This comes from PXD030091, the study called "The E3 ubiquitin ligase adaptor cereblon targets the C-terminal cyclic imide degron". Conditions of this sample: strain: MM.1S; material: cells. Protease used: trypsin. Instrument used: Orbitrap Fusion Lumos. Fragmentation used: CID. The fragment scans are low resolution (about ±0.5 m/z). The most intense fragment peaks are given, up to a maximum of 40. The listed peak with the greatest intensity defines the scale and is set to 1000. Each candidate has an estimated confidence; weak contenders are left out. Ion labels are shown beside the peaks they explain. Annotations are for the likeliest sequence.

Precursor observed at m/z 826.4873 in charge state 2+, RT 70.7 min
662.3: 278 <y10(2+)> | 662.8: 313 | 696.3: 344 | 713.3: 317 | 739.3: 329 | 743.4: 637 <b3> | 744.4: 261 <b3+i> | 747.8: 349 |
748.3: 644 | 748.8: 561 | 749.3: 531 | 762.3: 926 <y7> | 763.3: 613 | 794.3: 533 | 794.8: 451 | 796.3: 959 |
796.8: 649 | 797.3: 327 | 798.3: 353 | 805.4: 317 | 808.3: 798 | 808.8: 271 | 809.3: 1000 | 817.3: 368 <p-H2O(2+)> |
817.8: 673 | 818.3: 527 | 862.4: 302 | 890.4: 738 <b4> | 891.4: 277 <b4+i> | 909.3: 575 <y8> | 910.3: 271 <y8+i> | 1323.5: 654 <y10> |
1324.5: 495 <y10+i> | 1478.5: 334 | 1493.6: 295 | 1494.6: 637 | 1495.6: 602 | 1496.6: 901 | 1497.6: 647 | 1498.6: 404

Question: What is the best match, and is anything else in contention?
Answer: [+229.1629]-VGK[+229.1629]FPFAANSR [99%]

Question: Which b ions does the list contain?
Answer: b3 and b4.